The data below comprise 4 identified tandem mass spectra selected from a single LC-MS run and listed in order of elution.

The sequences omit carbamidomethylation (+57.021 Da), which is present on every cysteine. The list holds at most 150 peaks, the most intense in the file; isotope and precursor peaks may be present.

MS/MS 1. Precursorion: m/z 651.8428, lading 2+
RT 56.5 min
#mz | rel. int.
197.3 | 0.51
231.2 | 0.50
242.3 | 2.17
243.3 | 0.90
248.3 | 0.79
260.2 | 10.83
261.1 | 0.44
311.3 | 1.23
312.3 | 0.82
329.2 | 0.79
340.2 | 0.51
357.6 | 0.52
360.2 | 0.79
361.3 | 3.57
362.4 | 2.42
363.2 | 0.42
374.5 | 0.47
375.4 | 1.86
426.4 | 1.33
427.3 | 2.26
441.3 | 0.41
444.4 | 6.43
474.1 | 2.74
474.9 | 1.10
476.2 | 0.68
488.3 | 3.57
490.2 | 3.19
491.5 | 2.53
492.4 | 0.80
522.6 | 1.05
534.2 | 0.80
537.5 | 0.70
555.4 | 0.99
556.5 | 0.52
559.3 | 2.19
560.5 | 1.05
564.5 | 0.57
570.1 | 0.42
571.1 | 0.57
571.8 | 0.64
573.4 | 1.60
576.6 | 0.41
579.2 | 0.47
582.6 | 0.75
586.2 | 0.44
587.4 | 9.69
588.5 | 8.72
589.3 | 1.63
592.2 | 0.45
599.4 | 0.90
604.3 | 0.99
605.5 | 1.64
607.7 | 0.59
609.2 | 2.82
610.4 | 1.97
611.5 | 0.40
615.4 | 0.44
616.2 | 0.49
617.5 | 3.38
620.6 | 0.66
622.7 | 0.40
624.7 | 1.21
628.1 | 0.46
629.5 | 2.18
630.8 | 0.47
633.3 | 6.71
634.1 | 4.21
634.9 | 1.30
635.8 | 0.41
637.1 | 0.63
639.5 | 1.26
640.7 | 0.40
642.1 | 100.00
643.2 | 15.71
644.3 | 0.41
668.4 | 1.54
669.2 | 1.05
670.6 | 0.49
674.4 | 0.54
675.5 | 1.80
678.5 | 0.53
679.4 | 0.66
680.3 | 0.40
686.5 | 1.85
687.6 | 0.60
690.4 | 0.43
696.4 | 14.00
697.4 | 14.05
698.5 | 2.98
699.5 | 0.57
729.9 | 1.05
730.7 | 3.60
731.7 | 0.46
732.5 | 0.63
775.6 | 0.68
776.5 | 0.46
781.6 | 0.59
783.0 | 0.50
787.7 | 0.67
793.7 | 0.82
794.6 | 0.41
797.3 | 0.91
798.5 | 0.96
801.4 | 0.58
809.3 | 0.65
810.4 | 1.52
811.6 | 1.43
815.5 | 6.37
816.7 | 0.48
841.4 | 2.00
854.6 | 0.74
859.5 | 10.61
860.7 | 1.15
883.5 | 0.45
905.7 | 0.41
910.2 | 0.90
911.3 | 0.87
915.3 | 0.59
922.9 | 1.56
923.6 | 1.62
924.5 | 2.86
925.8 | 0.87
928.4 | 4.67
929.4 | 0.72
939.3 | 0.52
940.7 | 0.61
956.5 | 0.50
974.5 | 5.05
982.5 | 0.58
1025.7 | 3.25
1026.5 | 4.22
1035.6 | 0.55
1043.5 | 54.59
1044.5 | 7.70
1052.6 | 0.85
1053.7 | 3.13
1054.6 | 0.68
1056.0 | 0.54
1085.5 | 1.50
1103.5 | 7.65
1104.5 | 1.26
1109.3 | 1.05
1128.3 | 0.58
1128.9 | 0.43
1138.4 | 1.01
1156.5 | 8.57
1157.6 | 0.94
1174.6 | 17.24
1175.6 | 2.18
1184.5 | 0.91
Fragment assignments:
* 1043.5 = b9
* 1174.6 = y10
* 260.2 = y2
* 859.5 = y7
* 1156.5 = b10
* 1044.5 = b9 isotope
* 1103.5 = y9
* 444.4 = b4
* 815.5 = b7
* 974.5 = y8
* 928.4 = b8
* 1026.5 = b9-NH3
* 488.3 = y4
* 617.5 = y5
* 1025.7 = b9-H2O
* 427.3 = b4-NH3
* 1175.6 = y10 isotope
* 242.3 = y2-H2O
* 841.4 = y7-H2O
* 1104.5 = y9 isotope
* 860.7 = y7 isotope
* 1157.6 = b10 isotope
* 929.4 = b8 isotope
Best match: KAEDEIEIDLK (99%)
Explained intensity: 36%; Backbone bonds with an ion: 9 of 10; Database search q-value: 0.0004; Protein match: Nucleolar protein 13 (NOP13, P53883); Position in protein: 33-43

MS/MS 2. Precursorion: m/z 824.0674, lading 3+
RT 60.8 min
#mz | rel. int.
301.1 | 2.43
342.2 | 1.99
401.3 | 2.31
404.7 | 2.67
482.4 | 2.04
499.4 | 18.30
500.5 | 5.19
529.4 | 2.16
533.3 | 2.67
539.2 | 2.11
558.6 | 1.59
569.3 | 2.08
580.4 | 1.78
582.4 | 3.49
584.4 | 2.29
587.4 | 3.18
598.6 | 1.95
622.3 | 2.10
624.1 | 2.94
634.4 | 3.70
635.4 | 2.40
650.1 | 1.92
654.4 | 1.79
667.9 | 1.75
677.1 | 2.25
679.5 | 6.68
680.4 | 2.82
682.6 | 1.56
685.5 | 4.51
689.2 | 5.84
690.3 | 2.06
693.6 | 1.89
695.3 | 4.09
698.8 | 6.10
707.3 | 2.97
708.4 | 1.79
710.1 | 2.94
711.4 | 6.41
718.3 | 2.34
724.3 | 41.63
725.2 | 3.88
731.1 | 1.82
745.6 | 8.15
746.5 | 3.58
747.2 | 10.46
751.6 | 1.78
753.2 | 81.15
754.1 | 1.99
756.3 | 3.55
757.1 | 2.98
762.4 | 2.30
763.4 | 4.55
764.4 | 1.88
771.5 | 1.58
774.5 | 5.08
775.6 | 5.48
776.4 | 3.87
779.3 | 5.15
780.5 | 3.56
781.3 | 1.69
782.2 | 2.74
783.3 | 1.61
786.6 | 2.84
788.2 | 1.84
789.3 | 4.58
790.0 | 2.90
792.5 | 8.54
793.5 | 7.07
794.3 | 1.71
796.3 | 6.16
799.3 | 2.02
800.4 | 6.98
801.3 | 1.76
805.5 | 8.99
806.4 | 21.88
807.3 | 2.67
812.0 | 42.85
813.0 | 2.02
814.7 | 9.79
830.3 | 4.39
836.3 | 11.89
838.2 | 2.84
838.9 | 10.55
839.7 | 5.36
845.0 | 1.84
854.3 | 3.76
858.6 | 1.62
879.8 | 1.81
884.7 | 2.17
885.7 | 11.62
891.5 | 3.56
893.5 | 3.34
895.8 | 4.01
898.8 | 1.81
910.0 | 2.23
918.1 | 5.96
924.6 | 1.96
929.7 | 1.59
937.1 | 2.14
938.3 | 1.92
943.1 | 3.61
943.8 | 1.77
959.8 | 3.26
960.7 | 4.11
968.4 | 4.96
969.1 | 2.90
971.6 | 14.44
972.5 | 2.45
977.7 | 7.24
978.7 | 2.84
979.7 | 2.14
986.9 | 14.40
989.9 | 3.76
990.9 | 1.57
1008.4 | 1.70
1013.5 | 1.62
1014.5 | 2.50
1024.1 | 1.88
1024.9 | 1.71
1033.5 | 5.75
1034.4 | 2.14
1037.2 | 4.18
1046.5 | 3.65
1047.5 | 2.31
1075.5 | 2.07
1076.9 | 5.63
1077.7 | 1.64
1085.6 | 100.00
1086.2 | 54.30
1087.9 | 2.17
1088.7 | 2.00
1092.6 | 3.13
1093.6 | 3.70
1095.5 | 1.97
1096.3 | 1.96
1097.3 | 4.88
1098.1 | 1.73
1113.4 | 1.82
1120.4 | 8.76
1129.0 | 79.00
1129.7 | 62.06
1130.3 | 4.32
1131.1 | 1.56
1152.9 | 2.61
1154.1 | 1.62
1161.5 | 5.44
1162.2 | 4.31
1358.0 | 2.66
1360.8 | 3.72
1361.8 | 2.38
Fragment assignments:
* 1085.6 = y20++
* 753.2 = y21+++
* 1129.0 = y21++ or y10
* 724.3 = y20+++
* 499.4 = y4
* 971.6 = y18++
* 986.9 = b19++
* 836.3 = y15++
* 885.7 = y8 or y16++
* 747.2 = y21-H2O+++
* 1120.4 = y21-H2O++
* 500.5 = y4 isotope
* 685.5 = y6
* 529.4 = b5
Best match: NVSPMGDVPTDTKNEEASVPINR (99%)
Explained intensity: 40%; Backbone bonds with an ion: 6 of 22; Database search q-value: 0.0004; Protein match: Kelch repeat-containing protein 1 (KEL1, P38853); Position in protein: 746-768

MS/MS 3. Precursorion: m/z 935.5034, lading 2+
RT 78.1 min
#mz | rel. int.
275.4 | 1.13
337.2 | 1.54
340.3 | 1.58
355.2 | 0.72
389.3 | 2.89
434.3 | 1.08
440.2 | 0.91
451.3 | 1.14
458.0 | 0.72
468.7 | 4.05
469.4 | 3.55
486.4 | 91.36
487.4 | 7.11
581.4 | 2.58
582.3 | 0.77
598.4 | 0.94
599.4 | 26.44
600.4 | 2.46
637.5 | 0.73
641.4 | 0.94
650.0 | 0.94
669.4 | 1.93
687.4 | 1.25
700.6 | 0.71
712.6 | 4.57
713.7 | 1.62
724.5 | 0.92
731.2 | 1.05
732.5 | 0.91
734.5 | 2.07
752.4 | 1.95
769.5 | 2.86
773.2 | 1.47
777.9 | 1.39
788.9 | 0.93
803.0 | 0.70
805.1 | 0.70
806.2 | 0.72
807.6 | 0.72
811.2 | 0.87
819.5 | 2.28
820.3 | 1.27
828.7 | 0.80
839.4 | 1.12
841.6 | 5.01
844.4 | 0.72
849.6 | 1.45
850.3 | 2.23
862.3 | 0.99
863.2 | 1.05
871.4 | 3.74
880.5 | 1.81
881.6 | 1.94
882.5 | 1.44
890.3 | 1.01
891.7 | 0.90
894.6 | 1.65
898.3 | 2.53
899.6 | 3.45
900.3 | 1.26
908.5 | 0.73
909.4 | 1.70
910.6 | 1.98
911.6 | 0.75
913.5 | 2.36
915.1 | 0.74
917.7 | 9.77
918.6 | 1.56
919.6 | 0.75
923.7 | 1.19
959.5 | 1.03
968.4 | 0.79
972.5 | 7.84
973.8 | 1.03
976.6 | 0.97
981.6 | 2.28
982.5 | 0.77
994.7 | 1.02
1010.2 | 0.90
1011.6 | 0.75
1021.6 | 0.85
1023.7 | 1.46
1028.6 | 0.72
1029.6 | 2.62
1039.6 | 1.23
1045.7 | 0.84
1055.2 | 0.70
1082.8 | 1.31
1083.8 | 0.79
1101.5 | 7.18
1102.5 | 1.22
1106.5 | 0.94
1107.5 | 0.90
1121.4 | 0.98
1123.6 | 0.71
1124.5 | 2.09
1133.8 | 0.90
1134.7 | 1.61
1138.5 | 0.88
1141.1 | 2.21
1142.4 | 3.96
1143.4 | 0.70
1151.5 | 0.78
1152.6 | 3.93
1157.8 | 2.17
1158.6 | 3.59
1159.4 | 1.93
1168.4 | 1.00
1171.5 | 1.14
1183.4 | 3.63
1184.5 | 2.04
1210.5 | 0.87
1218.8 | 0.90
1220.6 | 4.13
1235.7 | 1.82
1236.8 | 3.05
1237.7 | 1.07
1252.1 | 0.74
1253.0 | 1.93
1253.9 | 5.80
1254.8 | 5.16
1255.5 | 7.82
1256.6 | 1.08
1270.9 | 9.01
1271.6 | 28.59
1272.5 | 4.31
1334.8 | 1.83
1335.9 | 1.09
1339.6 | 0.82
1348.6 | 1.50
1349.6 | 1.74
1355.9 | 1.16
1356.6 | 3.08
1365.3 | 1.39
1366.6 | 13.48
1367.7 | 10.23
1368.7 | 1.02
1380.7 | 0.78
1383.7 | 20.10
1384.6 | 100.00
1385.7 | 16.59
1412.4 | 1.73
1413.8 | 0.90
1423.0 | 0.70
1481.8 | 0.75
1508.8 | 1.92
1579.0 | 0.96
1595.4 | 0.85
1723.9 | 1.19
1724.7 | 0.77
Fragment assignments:
* 1383.7 = b12
* 1366.6 = b12-NH3
* 1367.7 = b12-NH3 isotope
* 841.6 = b7
* 1142.4 = b10
* 1029.6 = y9
* 1157.8 = y10
* 1124.5 = b10-H2O
* 1143.4 = b10 isotope
Best match: FYSSLDKTISIQKPDK (98%)
Explained intensity: 11%; Backbone bonds with an ion: 4 of 15; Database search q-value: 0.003; Protein match: Prospore membrane adapter protein SPO71 (SPO71, Q03868); Position in protein: 550-565

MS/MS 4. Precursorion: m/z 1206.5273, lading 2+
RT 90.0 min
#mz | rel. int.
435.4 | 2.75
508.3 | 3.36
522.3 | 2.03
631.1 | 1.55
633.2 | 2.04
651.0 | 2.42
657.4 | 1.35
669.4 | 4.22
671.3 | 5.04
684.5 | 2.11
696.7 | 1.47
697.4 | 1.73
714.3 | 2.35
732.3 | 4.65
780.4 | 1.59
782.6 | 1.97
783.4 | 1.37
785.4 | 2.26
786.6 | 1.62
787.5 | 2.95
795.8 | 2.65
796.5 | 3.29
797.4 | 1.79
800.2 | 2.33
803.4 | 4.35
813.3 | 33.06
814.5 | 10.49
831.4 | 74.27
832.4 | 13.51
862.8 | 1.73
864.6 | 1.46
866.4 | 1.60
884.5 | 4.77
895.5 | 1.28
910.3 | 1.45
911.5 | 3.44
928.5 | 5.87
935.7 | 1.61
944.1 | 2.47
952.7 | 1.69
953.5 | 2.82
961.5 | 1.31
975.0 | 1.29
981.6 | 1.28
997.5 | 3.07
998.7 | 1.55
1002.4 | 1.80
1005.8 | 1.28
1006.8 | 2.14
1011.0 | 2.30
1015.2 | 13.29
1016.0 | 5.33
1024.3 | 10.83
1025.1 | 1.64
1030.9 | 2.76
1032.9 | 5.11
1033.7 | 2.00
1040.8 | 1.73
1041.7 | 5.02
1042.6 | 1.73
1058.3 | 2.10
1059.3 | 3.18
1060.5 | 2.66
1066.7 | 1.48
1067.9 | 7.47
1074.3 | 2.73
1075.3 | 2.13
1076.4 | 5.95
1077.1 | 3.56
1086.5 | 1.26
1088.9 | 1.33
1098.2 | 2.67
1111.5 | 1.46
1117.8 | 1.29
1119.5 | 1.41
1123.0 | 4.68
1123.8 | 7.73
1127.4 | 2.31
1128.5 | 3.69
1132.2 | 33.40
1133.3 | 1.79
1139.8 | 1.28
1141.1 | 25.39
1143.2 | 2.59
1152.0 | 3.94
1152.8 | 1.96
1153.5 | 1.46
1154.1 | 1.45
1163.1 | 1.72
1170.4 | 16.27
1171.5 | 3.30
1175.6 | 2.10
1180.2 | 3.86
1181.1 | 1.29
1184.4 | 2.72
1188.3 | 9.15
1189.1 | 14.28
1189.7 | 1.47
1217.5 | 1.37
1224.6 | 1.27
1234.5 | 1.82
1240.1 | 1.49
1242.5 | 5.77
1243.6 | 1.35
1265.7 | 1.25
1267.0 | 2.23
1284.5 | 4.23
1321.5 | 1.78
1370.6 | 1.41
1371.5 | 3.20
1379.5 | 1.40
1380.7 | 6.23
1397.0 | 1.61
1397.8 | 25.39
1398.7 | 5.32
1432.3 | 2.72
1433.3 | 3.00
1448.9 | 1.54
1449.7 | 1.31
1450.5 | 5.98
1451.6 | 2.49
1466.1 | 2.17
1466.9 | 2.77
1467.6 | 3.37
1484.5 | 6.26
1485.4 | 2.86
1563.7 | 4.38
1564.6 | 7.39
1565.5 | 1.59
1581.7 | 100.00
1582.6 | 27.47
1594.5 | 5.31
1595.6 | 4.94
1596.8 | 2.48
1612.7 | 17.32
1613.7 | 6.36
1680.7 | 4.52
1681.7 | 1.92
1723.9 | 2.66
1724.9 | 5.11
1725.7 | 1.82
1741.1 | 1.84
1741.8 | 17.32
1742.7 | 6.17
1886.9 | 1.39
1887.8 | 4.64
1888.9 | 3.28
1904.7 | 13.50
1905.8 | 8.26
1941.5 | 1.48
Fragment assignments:
* 1581.7 = y13
* 831.4 = b7
* 1132.2 = b19-H2O++
* 813.3 = b7-H2O
* 1582.6 = y13 isotope
* 1141.1 = b19++
* 1397.8 = b12
* 1612.7 = b14
* 1741.8 = b15
* 1170.4 = b10
* 832.4 = b7 isotope
* 1904.7 = b16
* 1015.2 = y8
* 814.5 = b7-H2O isotope
* 1905.8 = b16 isotope
* 1564.6 = y13-NH3
* 1613.7 = b14 isotope
* 1380.7 = b12-NH3
* 1742.7 = b15 isotope
* 1242.5 = y10
* 1016.0 = y8 isotope
* 1398.7 = b12 isotope
* 1594.5 = b14-H2O
* 671.3 = y5
* 732.3 = b6
* 1887.8 = b16-NH3
* 1680.7 = y14
* 1563.7 = y13-H2O
* 803.4 = a7
* 1284.5 = b11
* 1128.5 = y9
* 508.3 = y4
* 1171.5 = b10 isotope
* 1888.9 = b16-NH3 isotope
* 1371.5 = y11
* 714.3 = b6-H2O
* 800.2 = y6
* 1681.7 = y14 isotope
* 1565.5 = y13-NH3 isotope
* 1243.6 = y10 isotope
Best match: CGFHETVPLENLSQEYCSEI (99%)
Explained intensity: 64%; Backbone bonds with an ion: 10 of 19; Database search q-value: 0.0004; Protein match: Probable thioesterase YBR096W (YBR096W, P38256); Position in protein: 211-230

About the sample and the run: The sample derives from Saccharomyces cerevisiae. Sample details: material: mother cells; treatment: alpha-factor synchronization; time: one cell cycle after G1 release; fraction: fraction 3. Digested with trypsin. The mass spectrometer used for acquisition was LTQ Orbitrap. Fragments were measured at unit resolution, so match them within 0.5 m/z.